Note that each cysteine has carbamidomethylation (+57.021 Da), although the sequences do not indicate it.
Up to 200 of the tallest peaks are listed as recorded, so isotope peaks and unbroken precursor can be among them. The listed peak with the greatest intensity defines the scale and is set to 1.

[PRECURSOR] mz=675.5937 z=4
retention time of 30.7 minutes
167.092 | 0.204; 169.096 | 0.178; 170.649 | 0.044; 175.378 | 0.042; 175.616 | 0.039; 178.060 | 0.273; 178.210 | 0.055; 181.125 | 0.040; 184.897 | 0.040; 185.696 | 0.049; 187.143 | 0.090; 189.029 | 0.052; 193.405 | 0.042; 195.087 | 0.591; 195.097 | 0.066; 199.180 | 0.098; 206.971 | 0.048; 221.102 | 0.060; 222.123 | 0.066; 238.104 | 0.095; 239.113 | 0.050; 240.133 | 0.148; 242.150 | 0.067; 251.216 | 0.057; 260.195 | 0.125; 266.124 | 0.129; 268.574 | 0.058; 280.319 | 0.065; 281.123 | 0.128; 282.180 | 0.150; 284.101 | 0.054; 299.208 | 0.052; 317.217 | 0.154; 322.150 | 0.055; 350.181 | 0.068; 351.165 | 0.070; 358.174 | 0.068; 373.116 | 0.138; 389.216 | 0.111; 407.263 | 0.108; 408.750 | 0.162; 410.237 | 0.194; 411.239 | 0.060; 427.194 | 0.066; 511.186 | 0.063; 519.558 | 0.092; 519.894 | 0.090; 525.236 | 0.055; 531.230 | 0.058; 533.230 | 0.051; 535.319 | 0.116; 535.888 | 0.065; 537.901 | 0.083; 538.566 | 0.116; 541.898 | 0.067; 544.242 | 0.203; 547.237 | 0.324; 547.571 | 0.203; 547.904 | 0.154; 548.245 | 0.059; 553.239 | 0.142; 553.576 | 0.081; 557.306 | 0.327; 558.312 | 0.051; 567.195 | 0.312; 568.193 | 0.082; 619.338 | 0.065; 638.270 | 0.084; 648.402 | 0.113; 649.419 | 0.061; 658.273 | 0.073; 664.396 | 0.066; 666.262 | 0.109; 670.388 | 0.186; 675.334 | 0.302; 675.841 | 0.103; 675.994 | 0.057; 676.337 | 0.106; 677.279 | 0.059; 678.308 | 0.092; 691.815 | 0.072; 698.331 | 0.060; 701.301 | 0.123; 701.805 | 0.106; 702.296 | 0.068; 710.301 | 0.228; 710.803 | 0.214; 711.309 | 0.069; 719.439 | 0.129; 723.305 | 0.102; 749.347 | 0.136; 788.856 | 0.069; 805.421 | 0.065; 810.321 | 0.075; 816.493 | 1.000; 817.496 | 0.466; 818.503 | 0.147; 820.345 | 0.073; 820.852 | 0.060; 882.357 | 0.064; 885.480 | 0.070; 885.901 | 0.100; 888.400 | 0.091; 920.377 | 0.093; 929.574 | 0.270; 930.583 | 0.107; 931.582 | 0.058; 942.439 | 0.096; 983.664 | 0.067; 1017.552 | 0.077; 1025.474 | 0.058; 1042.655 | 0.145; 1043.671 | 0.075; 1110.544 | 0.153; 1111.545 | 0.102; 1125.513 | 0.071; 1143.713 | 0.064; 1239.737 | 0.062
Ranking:
1. GHAD[Dehydrated]GM[Oxidation]VSGAAHTTQHTILPALQFIK (85%)
Precursor error: -7.1 ppm; Bonds covered: 15 of 25; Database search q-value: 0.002; From protein: Phosphate acetyltransferase (Fjoh_3529, A5FE25); Location: 488-513; Organism: Flavobacterium johnsoniae; Observed mass: 2698.346 Da; Order not fixed by the main ion series: G1-H2, D4-M6, S8-G9, A10-Q15, I25-K26
Marked peaks:
ion	m/z
a2	167.09
PA internal	169.10
b2	195.09
HT-H2O internal	221.10
HT internal	239.11
LQ internal	242.15
y2	260.20
b3	266.12
LPA internal	282.18
b6^2	284.10
AD[Dehydrated]GM[Oxidation] internal	373.12
LQF internal	389.22
y3	407.26
y7^2	408.75
PALQ internal	410.24
PALQ internal iso1	411.24
b16^3	519.56
b16^3 iso1	519.89
y4	535.32
b17^3	553.24
b17^3 iso1	553.58
PALQF internal	557.31
PALQF internal iso1	558.31
b6	567.20
b6 iso1	568.19
a7	638.27
y5	648.40
b7	666.26
PALQFI internal	670.39
b15-H2O^2	701.30
b15-H2O^2 iso1	701.81
b15^2	710.30
b15^2 iso1	710.80
b15^2 iso2	711.31
y6	719.44
b9	810.32
y7	816.49
y7 iso1	817.50
y7 iso2	818.50
b17-H2O^2	820.35
b17-H2O^2 iso1	820.85
b18^2	885.90
y8	929.57
y8 iso1	930.58
y8 iso2	931.58
b19^2	942.44
y19^2	1017.55
y9	1042.66
y10	1143.71

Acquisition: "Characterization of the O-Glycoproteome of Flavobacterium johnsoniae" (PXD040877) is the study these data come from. Sample organism: Flavobacterium johnsoniae UW101. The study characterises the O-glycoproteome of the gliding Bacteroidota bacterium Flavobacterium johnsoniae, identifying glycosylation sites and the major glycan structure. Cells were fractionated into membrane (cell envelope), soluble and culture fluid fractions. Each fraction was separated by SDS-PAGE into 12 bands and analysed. The sample: strain: UW101; material: soluble fraction; extract: SDS-PAGE gel bands, trypsin digest. Peptides were produced with trypsin as the protease. Measurements were performed with Orbitrap Fusion Lumos as the instrument.